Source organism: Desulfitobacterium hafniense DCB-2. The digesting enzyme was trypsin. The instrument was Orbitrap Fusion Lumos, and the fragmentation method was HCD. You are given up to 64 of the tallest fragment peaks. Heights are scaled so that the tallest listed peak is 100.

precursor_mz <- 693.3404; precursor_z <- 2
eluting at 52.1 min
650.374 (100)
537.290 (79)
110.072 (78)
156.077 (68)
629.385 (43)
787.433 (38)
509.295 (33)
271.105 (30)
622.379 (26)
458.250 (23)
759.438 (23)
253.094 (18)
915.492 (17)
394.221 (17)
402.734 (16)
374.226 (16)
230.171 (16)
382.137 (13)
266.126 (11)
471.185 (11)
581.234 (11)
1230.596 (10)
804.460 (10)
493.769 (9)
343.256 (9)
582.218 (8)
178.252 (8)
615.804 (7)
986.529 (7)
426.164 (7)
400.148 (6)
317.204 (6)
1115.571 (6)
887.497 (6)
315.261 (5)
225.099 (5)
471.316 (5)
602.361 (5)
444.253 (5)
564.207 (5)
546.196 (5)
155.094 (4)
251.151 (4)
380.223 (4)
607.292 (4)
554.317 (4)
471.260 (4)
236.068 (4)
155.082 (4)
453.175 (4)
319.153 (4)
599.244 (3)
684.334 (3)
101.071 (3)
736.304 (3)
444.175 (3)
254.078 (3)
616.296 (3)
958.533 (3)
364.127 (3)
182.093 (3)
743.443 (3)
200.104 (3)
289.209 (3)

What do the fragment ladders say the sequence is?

In neutral form, the 2+ precursor at m/z 693.3404 has a mass of 1384.666 Da.

y ladder (C-terminus first), start = water + proton (19.018):
y1 156.077: +137.059 = H
y2 271.105: +115.028 = D
y3 400.148: +129.043 = E
y4 471.185: +71.037 = A
y5 599.244: +128.059 = Q
y6 736.304: +137.060 = H
Last y -> MH+ (whole peptide): 649.37 = a gap that this step does not resolve

In the b series, reading runs from the N-terminus and begins at a proton (1.007):
b1 317.204: +316.197 = S with the terminal +229.16
b2 374.226: +57.022 = G
b3 537.290: +163.064 = Y
b4 650.374: +113.084 = L/I
b5 787.433: +137.059 = H
b6 915.492: +128.059 = Q
b7 986.529: +71.037 = A
b8 1115.571: +129.042 = E
b9 1230.596: +115.025 = D
(MH+ - H2O) less the final b ion: 137.07 = H

The matching peptide is (tmt)-SGYLHQAEDH; 1384.657 Da is its calculated mass. The masses do not tell L from I, so that choice is not read from the ladders.

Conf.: 99%
Assigned peaks:
immonium Q	101.071
immonium H	110.072
y1+	156.077
int QA	200.104
whole tag	230.171
int LH	251.151
y2-H2O+	253.094
int HQ	266.126
y2+	271.105
a1+	289.209
b1+	317.204
b2+	374.226
y3-H2O+	382.137
b5++	394.221
y3+	400.148
int QAED	444.175
y4-H2O+	453.175
b6++	458.250
y4+	471.185
b7++	493.769
a3+	509.295
b3+	537.290
y5-H2O+	581.234
y5-NH3+	582.218
y5+	599.244
b9-NH3++	607.292
b9++	615.804
a4+	622.379
b4+	650.374
precursor-H2O++	684.334
y6+	736.304
a5+	759.438
b5+	787.433
a6+	887.497
b6+	915.492
a7+	958.533
b7+	986.529
b8+	1115.571
b9+	1230.596